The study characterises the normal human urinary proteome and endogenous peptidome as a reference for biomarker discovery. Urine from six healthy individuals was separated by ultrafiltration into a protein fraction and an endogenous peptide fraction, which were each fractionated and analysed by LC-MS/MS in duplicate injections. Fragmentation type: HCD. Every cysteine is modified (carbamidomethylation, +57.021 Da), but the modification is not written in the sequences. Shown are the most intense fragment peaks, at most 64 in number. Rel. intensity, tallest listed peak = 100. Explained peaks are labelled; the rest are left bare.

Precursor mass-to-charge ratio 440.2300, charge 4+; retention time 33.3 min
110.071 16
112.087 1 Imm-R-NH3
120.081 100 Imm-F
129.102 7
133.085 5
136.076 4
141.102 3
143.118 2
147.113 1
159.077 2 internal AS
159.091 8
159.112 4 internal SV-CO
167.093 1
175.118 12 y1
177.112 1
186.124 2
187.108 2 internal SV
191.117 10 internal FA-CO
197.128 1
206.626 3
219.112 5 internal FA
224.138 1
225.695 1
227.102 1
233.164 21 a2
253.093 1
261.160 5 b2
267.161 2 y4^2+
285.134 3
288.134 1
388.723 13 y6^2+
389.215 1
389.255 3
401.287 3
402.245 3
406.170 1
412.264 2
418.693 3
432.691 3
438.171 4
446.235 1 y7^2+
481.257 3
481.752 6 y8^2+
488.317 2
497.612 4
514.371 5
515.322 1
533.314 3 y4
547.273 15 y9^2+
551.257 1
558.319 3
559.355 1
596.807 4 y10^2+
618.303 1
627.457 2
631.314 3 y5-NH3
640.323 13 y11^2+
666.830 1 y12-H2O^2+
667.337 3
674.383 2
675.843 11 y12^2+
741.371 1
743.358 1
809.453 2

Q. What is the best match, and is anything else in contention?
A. FLFASVMADKDTTRR 99%